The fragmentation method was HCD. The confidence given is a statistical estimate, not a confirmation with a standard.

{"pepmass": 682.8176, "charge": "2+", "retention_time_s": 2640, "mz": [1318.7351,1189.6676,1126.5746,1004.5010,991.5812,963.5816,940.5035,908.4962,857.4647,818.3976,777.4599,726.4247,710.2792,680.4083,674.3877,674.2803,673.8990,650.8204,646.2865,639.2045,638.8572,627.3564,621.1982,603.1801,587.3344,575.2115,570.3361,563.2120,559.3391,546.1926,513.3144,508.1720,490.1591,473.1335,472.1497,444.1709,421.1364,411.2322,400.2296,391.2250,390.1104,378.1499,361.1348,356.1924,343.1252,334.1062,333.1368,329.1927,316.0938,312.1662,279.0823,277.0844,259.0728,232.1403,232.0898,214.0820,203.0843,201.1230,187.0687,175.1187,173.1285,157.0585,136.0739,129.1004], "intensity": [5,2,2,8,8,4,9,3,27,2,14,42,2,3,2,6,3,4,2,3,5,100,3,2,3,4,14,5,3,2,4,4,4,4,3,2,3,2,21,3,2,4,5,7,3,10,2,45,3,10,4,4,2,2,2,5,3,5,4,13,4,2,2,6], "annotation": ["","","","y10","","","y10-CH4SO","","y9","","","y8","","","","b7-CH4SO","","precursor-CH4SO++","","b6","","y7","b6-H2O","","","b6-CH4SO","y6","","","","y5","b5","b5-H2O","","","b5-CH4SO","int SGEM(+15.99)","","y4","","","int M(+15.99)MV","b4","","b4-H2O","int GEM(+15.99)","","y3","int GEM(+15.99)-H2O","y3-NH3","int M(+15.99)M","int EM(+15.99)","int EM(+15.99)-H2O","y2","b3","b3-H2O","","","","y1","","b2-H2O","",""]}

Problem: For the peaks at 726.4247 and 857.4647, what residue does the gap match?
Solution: The step is 131.0400; methionine (M) has residue mass 131.0405 and matches it.

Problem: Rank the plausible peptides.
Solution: SSGEM(+15.99)MVGGLAPGR
Estimated confidence: 99%
Not ruled out: n/a

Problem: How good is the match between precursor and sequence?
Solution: Computed m/z 682.8185, giving -1.3 ppm error.